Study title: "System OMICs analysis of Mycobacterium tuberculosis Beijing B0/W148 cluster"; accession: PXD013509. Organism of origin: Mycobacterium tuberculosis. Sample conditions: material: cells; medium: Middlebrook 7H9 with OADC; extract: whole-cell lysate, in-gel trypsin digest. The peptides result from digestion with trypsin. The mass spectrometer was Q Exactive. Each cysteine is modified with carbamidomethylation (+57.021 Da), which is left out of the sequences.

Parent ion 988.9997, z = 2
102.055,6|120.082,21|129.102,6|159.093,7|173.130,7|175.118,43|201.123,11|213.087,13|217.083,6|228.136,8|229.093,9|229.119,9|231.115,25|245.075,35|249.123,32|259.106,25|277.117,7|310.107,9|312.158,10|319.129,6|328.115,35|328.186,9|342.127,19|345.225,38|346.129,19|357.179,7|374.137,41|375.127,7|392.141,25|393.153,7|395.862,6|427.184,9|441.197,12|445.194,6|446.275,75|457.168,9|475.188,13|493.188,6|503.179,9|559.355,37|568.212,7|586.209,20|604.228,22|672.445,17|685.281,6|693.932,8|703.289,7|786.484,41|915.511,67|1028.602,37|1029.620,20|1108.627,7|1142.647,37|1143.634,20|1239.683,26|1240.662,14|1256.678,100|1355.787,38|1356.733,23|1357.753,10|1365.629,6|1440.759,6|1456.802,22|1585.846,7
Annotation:
y1: 175.118
y3: 345.225
y4: 446.275
y5: 559.355
y6: 672.445
y7: 786.484
y8: 915.511
y9: 1028.602
y10: 1142.647
y11: 1256.678
y12: 1355.787
y13: 1456.802
y14: 1585.846
b2: 277.117
b3: 392.141
y11-NH3: 1239.683
b2-H2O: 259.106
b3-H2O: 374.137
b4-H2O: 503.179
b5-H2O: 604.228
b6-H2O: 703.289
a1: 102.055
a2: 249.123
internal TV: 201.123
internal DE-CO: 217.083
internal NN: 229.093
internal DE: 245.075
internal DETV: 445.194
internal FDET: 493.188
F immonium: 120.082
Top candidate: EFDETVNNLENLITGLR
Assignment confidence: 0.99
Other contenders: none in contention
Monoisotopic mass: 1975.9851 Da
Mass error: -0.1 ppm
Cleavages seen: 14 of 16
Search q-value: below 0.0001
Neutral mass: 1975.985 Da
Order not shown by the fragments: E1-F2, G15-L16